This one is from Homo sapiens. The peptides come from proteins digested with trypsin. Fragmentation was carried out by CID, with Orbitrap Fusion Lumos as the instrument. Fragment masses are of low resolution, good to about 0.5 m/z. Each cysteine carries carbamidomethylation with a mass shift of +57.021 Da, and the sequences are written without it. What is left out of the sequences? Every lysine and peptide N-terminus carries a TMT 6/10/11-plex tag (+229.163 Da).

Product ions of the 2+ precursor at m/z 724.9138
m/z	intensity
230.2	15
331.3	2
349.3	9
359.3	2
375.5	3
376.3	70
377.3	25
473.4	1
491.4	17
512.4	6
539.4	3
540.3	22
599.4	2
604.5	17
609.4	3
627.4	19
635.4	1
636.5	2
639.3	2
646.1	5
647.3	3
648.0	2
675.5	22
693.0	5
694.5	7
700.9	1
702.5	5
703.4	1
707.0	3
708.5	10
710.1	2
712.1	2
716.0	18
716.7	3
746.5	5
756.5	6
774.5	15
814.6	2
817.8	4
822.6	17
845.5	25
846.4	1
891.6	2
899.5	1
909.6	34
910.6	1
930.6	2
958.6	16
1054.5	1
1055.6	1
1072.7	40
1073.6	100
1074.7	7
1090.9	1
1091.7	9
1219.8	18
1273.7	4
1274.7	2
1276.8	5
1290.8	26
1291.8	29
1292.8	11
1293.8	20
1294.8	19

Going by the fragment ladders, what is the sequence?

Given a precursor m/z of 724.9138 and a charge of 2+, the neutral mass equals 1447.813 Da.

y-ion series, C-terminus onward, starting at 19.018 (water plus a proton):
y1 376.3: +357.3 = K(+229.16)
y2 491.4: +115.1 = D
y3 604.5: +113.1 = L/I
y4 675.5: +71.0 = A
y5 822.6: +147.1 = F
y6 909.6: +87.0 = S
y7 1072.7: +163.1 = Y
The last y ion falls 376.1 short of MH+, which corresponds to F with the terminal +229.16

For the b series, read from the N-terminus and start from a proton (1.007):
b1 377.3: +376.3 = F with the terminal +229.16
b2 540.3: +163.0 = Y
b3 627.4: +87.1 = S
b4 774.5: +147.1 = F
b5 845.5: +71.0 = A
b6 958.6: +113.1 = L/I
b7 1073.6: +115.0 = D
Gap between the last b ion and the whole peptide (MH+, less water): 357.2 = K(+229.16)

The spectrum is assigned to FYSFALDK, calculated mass 1447.812 Da. Note that the steps do not separate L from I.

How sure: secure, 99%
Marked peaks:
y(1)+ +K 376.3
y(2)+ +D 491.4
y(3)+ +L 604.5
y(4)+ +A 675.5
y(5)+ +F 822.6
y(6)+ +S 909.6
y(7)+ +Y 1072.7
b(1)+ +F 377.3
b(2)+ +Y 540.3
b(3)+ +S 627.4
b(4)+ +F 774.5
b(5)+ +A 845.5
b(6)+ +L 958.6
b(7)+ +D 1073.6
y(1)-NH3+ 359.3
y(6)-H2O+ 891.6
b(3)-H2O+ 609.4
b(4)-H2O+ 756.5
a(1)+ 349.3
a(2)+ 512.4
a(3)+ 599.4
a(4)+ 746.5
prec-H2O++ 716.0
b(5)+ M+1 846.4
y(6)+ M+1 910.6
b(7)+ M+1 1074.7